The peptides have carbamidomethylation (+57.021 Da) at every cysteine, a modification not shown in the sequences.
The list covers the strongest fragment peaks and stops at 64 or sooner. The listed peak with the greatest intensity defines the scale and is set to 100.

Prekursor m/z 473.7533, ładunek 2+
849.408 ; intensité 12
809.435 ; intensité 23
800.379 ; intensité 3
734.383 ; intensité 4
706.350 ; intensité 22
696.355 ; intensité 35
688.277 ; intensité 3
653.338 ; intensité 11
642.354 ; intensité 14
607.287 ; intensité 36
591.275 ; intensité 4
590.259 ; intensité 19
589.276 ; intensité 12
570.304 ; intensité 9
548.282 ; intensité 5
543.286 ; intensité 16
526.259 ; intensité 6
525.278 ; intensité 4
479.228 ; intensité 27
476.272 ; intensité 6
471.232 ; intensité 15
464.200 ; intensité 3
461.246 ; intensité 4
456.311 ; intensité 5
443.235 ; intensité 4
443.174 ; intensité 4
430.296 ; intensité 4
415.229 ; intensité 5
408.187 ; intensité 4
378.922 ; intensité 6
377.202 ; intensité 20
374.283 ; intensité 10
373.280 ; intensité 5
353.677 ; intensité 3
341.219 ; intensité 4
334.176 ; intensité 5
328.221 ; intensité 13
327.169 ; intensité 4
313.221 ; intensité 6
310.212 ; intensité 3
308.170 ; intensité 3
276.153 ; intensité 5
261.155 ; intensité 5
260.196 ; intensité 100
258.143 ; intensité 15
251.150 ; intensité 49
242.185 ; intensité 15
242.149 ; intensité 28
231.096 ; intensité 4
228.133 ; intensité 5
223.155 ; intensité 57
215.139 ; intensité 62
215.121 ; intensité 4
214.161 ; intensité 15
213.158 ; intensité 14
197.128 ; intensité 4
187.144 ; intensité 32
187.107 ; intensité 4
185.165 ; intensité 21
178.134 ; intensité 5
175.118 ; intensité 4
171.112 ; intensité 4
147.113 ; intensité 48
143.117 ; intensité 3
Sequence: HLGYVTEK, 99%
Modifications: none; Molecular formula: C43H67N11O13; Bonds covered: 7 of 7; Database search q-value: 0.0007; Order not shown by the fragments: none
Fragment ions: [(147.113, "y1+"), (276.153, "y2+"), (377.202, "y3+"), (476.272, "y4+"), (696.355, "y6+"), (809.435, "y7+"), (251.150, "b2+"), (308.170, "b3+"), (471.232, "b4+"), (570.304, "b5+"), (800.379, "b7+"), (258.143, "y2-H2O+"), (653.338, "b6-H2O+"), (327.169, "b6-H2O++"), (223.155, "a2+"), (443.235, "a4+"), (334.176, "internal LGY")]

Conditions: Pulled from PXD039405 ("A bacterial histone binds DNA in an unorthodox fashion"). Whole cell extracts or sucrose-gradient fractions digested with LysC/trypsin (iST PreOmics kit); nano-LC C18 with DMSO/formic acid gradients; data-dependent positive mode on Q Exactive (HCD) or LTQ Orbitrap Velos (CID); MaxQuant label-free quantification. Recorded for this sample: organism: Bdellovibrio bacteriovorus; material: cells; extract: whole cell extract; method: Q Exactive, HCD, 120 min gradient. Digested with trypsin. Spectra were acquired by HCD fragmentation.